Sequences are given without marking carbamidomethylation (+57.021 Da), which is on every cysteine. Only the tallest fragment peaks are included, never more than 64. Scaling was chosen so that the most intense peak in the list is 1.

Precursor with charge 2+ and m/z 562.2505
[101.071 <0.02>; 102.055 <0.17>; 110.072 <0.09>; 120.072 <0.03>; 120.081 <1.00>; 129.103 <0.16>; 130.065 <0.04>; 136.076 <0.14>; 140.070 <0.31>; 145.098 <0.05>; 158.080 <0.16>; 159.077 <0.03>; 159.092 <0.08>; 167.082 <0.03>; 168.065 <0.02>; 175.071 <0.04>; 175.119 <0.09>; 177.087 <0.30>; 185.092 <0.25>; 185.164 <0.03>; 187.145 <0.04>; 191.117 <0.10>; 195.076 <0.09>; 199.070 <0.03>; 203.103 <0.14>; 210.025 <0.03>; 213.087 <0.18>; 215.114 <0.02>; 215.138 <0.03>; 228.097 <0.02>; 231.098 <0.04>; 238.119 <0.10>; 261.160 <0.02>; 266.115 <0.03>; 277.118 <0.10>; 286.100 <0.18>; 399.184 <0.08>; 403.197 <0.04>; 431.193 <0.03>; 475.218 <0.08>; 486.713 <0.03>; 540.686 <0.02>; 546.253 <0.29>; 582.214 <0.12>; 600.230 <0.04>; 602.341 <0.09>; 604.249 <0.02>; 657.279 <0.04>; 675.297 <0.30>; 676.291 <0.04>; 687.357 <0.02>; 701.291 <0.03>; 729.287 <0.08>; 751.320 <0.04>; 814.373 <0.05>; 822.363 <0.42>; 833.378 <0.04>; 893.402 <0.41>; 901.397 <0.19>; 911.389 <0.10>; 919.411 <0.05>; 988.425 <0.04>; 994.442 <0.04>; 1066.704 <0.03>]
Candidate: unidentified

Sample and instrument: In terms of species, the sample is from Mus musculus. Sample details: strain: C57BL/6J; material: hippocampus; time: 7 days after status epilepticus induction. Cleaved with trypsin. Mass spectrometer: Q Exactive.